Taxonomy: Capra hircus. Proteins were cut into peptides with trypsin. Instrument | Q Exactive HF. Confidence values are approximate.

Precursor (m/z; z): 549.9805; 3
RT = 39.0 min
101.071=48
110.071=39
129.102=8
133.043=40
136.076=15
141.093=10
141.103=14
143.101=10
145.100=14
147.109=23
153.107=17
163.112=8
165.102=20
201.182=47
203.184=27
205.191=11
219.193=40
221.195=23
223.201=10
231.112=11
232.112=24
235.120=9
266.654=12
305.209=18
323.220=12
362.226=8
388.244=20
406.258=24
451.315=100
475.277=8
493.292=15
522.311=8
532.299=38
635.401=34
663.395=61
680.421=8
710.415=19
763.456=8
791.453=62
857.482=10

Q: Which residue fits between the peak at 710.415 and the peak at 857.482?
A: Taking the difference yields 147.067, in agreement with phenylalanine (F), residue mass 147.068.

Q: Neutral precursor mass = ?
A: First m/z − 1.00728, then × 3: 1646.920 Da.

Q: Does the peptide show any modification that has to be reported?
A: Yes, namely an iTRAQ 8-plex tag on the N-terminus, carbamidomethylation on C7 and an iTRAQ 8-plex tag on K9.

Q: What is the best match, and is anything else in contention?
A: [iTRAQ8plex]-TSGIQFC[Carbamidomethyl]VK[iTRAQ8plex]
Confidence: confident, 99%

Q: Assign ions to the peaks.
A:
m/z 451.315: y1
m/z 791.453: b5
m/z 663.395: b4
m/z 101.071: immonium Q
m/z 133.043: immonium C(cam)
m/z 532.299: b3-18
m/z 635.401: a4
m/z 406.258: b1
m/z 710.415: y3
m/z 305.209: tag ion
m/z 493.292: b2
m/z 857.482: y4
m/z 475.277: b2-18
m/z 522.311: a3
m/z 763.456: a5

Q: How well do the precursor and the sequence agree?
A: Since the calculated m/z is 549.9831, the error works out to -4.8 ppm.

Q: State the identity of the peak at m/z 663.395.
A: m/z 663.395 represents b4, namely the first 4 residues (TSGI), charge 1+.